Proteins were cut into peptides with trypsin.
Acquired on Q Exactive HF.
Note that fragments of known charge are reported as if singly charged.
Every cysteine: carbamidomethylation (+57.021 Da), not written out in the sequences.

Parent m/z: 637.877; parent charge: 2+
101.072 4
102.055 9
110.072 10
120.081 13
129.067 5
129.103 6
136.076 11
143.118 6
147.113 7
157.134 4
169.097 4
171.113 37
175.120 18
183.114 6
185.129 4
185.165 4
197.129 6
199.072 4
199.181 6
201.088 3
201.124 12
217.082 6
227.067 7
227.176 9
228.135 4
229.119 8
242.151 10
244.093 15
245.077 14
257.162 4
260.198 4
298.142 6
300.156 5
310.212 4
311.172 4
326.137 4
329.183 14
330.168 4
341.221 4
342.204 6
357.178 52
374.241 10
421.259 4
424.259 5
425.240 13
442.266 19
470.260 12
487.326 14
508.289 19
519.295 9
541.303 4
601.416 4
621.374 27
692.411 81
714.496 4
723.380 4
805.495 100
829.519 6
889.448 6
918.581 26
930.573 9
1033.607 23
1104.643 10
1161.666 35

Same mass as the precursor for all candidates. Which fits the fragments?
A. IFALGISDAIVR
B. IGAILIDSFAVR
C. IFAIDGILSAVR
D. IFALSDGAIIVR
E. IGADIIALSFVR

E; IGADIIALSFVR.

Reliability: 99%
Assignments:
internal GA-CO	101.072
Imm-F	120.081
internal GA	129.067
a2	143.118
internal IA-CO	157.134
b2	171.113
y1	175.120
internal LS-H2O	183.114
internal IA	185.129
internal II-CO	199.181
internal LS	201.124
internal II	227.176
internal DI	229.119
b3	242.151
internal GAD	244.093
y2-NH3	257.162
internal ADI	300.156
a4	329.183
internal DII	342.204
b4	357.178
y3	421.259
a5	442.266
b5	470.260
y4	508.289
y5	621.374
y6	692.411
y7	805.495
y8	918.581
y9	1033.607
y10	1104.643
y11	1161.666